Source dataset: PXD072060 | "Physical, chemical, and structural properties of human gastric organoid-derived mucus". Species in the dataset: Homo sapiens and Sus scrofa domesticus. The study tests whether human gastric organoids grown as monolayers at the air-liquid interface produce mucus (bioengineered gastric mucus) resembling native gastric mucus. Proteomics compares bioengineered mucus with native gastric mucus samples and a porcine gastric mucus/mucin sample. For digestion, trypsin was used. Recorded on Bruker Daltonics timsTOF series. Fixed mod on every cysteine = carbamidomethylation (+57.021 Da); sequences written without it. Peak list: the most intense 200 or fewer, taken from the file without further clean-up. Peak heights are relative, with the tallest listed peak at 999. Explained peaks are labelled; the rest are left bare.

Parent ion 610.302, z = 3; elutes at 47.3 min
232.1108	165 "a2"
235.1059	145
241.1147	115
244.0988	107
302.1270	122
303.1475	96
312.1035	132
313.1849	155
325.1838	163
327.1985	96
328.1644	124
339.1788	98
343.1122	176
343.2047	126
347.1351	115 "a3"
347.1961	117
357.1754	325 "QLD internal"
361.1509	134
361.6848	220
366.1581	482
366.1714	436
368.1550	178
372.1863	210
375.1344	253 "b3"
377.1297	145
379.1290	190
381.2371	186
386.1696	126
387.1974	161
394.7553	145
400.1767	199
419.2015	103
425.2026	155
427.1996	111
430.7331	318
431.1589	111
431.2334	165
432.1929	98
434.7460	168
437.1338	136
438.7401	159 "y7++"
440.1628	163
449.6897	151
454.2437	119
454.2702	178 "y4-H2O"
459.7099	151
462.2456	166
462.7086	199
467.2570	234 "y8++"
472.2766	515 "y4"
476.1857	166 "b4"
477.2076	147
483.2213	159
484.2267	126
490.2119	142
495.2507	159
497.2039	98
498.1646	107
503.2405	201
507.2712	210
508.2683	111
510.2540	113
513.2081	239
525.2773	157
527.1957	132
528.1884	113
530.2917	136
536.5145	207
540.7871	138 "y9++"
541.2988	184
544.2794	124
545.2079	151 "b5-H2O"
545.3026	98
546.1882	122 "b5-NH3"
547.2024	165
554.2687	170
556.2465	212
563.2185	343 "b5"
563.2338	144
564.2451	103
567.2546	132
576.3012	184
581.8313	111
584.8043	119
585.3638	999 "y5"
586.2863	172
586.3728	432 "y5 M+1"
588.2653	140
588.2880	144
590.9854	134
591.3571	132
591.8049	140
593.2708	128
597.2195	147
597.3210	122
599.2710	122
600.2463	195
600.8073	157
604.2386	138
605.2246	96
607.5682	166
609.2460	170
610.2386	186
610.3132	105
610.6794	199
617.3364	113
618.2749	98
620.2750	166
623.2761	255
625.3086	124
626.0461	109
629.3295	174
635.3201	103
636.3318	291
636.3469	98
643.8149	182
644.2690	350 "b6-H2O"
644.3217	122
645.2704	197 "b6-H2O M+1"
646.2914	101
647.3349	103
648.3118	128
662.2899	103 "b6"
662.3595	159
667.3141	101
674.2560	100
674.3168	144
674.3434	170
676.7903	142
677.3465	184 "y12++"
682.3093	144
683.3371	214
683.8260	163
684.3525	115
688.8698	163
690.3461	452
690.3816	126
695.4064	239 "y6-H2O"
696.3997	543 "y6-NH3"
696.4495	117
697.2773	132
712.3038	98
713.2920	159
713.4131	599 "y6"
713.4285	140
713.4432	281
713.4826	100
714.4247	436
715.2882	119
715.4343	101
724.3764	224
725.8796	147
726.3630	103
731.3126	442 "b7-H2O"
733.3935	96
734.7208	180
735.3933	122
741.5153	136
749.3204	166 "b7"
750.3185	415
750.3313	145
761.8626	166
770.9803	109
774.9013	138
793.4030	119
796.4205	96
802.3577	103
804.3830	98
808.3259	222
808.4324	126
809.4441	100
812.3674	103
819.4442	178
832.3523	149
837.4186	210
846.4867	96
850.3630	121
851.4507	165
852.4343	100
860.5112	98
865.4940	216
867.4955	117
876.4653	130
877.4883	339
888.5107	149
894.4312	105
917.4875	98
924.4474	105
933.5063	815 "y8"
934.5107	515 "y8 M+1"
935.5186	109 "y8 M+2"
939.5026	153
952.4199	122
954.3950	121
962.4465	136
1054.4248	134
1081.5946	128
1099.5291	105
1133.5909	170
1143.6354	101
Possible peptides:
1. MQDTSVSFGYQLDLPK: secure
Calculated mass: 1827.8713 Da | Matched intensity: 24% | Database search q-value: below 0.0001 | Precursor neutral mass: 1827.884 Da | Residues whose order the peaks leave open: M1-D3, D13-K16